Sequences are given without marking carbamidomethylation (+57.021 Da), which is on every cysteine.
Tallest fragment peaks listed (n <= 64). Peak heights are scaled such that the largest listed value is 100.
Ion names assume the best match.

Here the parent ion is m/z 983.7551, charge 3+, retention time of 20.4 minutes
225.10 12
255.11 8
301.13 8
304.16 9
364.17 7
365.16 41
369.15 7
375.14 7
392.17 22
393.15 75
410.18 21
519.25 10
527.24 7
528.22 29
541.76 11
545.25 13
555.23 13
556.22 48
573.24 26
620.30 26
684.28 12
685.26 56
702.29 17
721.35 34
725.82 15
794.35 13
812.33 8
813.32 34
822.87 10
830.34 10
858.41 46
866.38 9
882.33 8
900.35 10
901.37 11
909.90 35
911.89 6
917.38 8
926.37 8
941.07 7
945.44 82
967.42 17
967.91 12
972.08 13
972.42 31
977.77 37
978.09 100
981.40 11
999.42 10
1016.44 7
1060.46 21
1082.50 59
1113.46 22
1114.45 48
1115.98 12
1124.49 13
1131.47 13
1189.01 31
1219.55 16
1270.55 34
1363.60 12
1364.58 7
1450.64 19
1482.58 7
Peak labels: 225.10 = int SH; 255.11 = b3-H2O; 301.13 = int HY; 304.16 = y2; 369.15 = int SSGH; 392.17 = b4-H2O; 393.15 = b4-NH3; 410.18 = b4; 519.25 = y4; 541.76 = y9++; 545.25 = a5; 555.23 = b5-H2O; 556.22 = b5-NH3; 573.24 = b5; 620.30 = y5; 684.28 = b6-H2O; 685.26 = b6-NH3; 702.29 = b6; 721.35 = y6; 725.82 = y13++; 794.35 = y14++; 812.33 = b7-H2O; 813.32 = b7-NH3; 822.87 = y15++; 830.34 = b7; 858.41 = y7; 866.38 = y16++; 900.35 = b8-NH3; 901.37 = y17-NH3++; 909.90 = y17++; 917.38 = b8; 941.07 = y26+++; 945.44 = y8; 967.42 = y18++; 977.77 = p-H2O+++; 978.09 = p-NH3+++; 999.42 = b9-NH3; 1016.44 = b9; 1060.46 = y20++; 1082.50 = y9; 1113.46 = b10-H2O; 1114.45 = b10-NH3; 1115.98 = y21-NH3++; 1124.49 = y21++; 1131.47 = b10; 1189.01 = y22++; 1219.55 = y10; 1270.55 = y23++; 1363.60 = y12; 1450.64 = y13; 1482.58 = b14-NH3
ID: QGSHYEQSVDSSGHSGSHHSHTTSQER [near certain]
Mods: none | Precursor mass error: +0.6 ppm | Matched intensity: 86% | Bond coverage: 21 of 26 | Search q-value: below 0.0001 | Organism: Homo sapiens | Measured neutral mass: 2948.243 Da

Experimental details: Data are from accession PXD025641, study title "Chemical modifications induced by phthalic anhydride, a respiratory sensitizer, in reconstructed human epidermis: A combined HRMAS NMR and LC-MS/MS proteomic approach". Sample: Homo sapiens. Conditions of this sample: material: reconstructed human epidermis; treatment: phthalic anhydride (13C). The digestion used trypsin. Spectrometer: Q Exactive HF.